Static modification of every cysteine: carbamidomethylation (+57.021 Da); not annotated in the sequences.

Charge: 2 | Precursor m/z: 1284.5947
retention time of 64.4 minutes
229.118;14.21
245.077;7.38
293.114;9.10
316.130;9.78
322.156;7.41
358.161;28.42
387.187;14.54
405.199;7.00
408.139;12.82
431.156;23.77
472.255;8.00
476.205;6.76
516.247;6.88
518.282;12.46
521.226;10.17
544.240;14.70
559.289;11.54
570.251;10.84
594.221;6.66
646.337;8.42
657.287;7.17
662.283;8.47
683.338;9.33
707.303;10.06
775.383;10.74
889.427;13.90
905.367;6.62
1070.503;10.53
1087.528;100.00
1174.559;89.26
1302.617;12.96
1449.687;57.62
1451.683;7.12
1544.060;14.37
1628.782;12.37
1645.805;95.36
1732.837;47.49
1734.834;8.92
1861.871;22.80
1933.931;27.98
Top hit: LDEWYESPVFQSPTNEQIEEK 99%
Calculated mass: 2567.1704 Da
Error: +1.7 ppm
Protein: DNA-directed RNA polymerase subunit beta (rpoB, A0A0B7GX19)
Location: 988-1008
Observed mass: 2567.175 Da
Fragment assignments:
229.118 → b(2)
245.077 → int. DE
293.114 → int. YE
316.130 → int. EW
358.161 → b(3)
387.187 → y(3)-H2O
405.199 → y(3)
431.156 → int. DEW
472.255 → int. PVFQ
516.247 → a(4)
518.282 → y(4)
544.240 → b(4)
559.289 → int. PVFQS
570.251 → int. PTNEQ
594.221 → int. DEWY
646.337 → y(5)
683.338 → int. PTNEQI
707.303 → b(5)
775.383 → y(6)
889.427 → y(7)
905.367 → b(7)-H2O
1070.503 → y(9)-NH3
1087.528 → y(9)
1174.559 → y(10)
1302.617 → y(11)
1449.687 → y(12)
1628.782 → y(14)-NH3
1645.805 → y(14)
1732.837 → y(15)
1861.871 → y(16)

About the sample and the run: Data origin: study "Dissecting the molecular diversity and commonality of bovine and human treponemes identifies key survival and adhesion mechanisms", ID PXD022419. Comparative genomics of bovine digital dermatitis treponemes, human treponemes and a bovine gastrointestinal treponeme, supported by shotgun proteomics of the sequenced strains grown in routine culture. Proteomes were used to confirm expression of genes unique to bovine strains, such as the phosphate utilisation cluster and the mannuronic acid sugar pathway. Recorded for this sample: organism: Treponema phagedenis; material: cell pellet. Protein cleavage by trypsin. For these measurements the instrument was Q Exactive.